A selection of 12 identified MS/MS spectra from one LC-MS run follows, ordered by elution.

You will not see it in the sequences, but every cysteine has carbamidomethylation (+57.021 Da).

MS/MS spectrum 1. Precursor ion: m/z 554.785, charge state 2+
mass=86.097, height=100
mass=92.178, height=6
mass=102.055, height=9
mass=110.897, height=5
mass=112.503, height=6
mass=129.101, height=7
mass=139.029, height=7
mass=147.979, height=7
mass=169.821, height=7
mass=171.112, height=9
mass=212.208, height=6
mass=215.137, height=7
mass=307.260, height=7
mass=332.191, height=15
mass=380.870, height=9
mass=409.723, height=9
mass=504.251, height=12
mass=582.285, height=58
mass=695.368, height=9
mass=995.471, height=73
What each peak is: y3 +GQK = 332.191; y5 +SY = 582.285; y6 +I = 695.368; y9 +GEN = 995.471; b2 +IG = 171.112; y1-H2O = 129.101; immonium L/I = 86.097; immonium E = 102.055
First choice: IGENISYGQK
How sure: high, 99%
Could also be: none found

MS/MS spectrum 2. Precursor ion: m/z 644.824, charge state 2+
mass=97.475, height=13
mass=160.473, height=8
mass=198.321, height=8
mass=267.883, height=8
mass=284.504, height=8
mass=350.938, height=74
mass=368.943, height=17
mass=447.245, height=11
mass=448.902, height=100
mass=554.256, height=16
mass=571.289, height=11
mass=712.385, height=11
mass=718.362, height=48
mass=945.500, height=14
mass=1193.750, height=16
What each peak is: y9 = 945.500; b5 = 571.289; b6 +F = 718.362; b5-NH3 = 554.256
First choice: QSQNIFANPGGR
How sure: fairly high, 90%
Could also be: none found

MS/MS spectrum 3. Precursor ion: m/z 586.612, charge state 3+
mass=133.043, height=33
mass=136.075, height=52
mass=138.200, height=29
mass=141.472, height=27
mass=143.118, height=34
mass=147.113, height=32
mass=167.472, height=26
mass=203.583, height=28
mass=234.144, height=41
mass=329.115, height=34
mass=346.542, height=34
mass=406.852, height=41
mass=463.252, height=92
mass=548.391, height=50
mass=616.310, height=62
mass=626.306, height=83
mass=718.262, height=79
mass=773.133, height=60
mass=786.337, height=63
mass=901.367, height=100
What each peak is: y1 +K = 147.113; y2 +S = 234.144; y4 +TQ = 463.252; y5 +Y = 626.306; y6 +C = 786.337; y7 +D = 901.367; b6 = 616.310; immonium C(cam) = 133.043; immonium Y = 136.075
First choice: VLQM[+15.9949]AGIQDCYTQSK
How sure: high, 99%
Could also be: none found

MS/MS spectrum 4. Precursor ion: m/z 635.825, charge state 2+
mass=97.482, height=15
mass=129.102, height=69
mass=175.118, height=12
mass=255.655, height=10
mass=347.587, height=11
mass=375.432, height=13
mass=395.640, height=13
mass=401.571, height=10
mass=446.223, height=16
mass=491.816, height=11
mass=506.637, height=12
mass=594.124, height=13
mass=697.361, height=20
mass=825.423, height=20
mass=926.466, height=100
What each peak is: y1 +R = 175.118; y5 = 697.361; y6 +Q = 825.423; y7 +T = 926.466; b4 = 446.223
First choice: TDKTQFFLDR
How sure: fairly high, 90%
Could also be: none found

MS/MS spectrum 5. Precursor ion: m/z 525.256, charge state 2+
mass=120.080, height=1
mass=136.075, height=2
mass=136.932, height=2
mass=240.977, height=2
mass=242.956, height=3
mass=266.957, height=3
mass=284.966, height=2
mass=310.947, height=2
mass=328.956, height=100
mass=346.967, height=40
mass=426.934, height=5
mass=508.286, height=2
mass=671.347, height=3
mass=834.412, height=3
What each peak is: y4 = 508.286; y5 +Y = 671.347; y6 +Y = 834.412; immonium F = 120.080; immonium Y = 136.075
First choice: NTYYFVSR
How sure: fairly high, 90%
Could also be: none found

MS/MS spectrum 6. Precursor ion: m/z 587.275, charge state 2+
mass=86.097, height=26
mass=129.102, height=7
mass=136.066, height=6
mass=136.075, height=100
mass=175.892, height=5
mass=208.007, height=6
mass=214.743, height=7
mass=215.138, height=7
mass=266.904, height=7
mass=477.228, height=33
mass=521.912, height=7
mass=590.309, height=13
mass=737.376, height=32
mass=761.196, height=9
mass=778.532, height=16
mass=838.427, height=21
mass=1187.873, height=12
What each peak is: y4 = 477.228; y5 +I = 590.309; y6 +F = 737.376; y7 +T = 838.427; y1-H2O = 129.102; int(IT) = 215.138; immonium L/I = 86.097; immonium Y = 136.075
First choice: DGYTFITNDK
How sure: fairly high, 90%
Could also be: none found

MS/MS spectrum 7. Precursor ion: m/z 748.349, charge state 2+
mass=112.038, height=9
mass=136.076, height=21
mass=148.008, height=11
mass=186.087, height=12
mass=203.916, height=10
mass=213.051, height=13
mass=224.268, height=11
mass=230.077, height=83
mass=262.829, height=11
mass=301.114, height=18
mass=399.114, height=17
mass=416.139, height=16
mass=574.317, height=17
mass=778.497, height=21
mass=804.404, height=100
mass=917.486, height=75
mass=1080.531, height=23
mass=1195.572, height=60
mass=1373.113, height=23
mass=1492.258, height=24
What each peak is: y5 = 574.317; y7 +TE = 804.404; y8 +L = 917.486; y10 +DY = 1195.572; b2 +DN = 230.077; b3 +A = 301.114; b4 +D = 416.139; b2-NH3 = 213.051; b4-NH3 = 399.114; int(NA) = 186.087; immonium Y = 136.076
First choice: DNADYLTEEGQLK
How sure: high, 99%
Could also be: none found

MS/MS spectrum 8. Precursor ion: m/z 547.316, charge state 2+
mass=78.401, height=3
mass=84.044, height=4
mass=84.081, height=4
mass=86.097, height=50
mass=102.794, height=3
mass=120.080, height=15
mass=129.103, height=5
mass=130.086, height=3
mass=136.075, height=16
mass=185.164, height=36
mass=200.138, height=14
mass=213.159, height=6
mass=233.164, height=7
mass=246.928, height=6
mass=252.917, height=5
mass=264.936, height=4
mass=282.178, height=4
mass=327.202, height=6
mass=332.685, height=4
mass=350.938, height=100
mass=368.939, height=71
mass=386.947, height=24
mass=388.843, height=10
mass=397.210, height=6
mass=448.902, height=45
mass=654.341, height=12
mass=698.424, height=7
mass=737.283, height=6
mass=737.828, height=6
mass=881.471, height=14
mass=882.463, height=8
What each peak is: y3 +SYK = 397.210; y6 +GSI = 654.341; y8 +NI = 881.471; b2 +LV = 213.159; b3 +N = 327.202; y1-H2O = 129.103; y1-NH3 = 130.086; a2 = 185.164; immonium K-NH3 = 84.081; immonium L/I = 86.097; immonium Y = 136.075
First choice: LVNIGSISYK
How sure: fairly high, 90%
Could also be: none found

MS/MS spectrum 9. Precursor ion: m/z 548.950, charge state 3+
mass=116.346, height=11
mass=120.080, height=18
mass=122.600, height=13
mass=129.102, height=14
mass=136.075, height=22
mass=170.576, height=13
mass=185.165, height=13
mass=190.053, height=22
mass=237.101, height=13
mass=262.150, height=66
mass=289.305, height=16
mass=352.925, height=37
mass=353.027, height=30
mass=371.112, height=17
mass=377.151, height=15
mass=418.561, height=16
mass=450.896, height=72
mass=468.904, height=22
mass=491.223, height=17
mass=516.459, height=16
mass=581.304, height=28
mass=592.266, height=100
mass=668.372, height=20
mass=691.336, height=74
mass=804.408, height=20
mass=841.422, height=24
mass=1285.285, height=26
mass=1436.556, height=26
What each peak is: y2 +SR = 262.150; y4 +ND = 491.223; y5 +T = 592.266; y6 +V = 691.336; y7 +I = 804.408; b6 = 581.304; b8 +PY = 841.422; a2 = 129.102; immonium Y = 136.075
First choice: VGPNNVPYIVTNDSR
How sure: fairly high, 90%
Could also be: none found

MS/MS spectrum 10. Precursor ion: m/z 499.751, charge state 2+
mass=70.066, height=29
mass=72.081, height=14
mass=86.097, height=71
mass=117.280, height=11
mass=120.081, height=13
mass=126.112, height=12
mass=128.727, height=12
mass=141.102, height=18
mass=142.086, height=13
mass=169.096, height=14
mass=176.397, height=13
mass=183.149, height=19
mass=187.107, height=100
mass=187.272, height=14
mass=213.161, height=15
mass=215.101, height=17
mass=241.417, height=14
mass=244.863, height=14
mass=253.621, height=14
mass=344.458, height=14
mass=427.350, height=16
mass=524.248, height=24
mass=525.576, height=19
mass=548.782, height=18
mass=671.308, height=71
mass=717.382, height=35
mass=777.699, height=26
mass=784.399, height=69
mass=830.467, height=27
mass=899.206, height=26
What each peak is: y4 = 524.248; y5 +F = 671.308; y6 +L = 784.399; b2 +DV = 215.101; y4-H2O 2+ = 253.621; a2 = 187.107; int(VL) = 213.161; immonium V = 72.081; immonium L/I = 86.097; immonium F = 120.081
First choice: DVLFEGYR
How sure: fairly high, 90%
Could also be: none found

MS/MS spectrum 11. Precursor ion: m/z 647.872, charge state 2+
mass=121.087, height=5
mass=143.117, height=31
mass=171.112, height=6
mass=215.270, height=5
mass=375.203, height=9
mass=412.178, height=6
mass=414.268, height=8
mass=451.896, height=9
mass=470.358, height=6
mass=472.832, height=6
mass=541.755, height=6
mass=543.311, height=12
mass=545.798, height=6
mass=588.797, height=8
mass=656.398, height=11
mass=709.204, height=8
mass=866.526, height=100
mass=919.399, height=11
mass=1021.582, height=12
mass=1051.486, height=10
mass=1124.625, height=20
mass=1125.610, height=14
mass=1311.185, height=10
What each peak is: y4 = 414.268; y5 +E = 543.311; y6 +I = 656.398; y8 +PL = 866.526; y11 +SGN = 1124.625; b2 +GI = 171.112; b5-NH3 = 412.178; a2 = 143.117
First choice: GISGNPLIEGPLK
How sure: fairly high, 90%
Could also be: none found

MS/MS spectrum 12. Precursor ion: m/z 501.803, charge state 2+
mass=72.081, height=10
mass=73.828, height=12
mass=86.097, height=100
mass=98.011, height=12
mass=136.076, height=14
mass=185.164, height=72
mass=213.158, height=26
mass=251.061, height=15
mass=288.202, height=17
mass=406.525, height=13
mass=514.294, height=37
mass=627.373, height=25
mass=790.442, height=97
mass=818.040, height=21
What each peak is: y2 +IR = 288.202; y4 +PE = 514.294; y5 +I = 627.373; y6 +Y = 790.442; b2 +IV = 213.158; a2 = 185.164; immonium V = 72.081; immonium L/I = 86.097; immonium Y = 136.076
First choice: IVYIPEIR
How sure: high, 99%
Could also be: none found

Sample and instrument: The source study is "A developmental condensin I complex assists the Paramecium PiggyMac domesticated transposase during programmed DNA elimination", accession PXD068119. Organism: Paramecium tetraurelia. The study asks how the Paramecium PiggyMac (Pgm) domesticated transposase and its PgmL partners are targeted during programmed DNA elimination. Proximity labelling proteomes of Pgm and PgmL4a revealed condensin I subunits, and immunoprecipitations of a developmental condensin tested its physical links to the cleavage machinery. Proximity-labelled proteins separated in gel; plugs destained, reduced (DTT), alkylated (IAA), trypsin digested, ZipTip desalted; nano-LC C18 98-min gradient on Q Exactive Plus, positive mode, Top20 HCD DDA. Digestion was done with trypsin.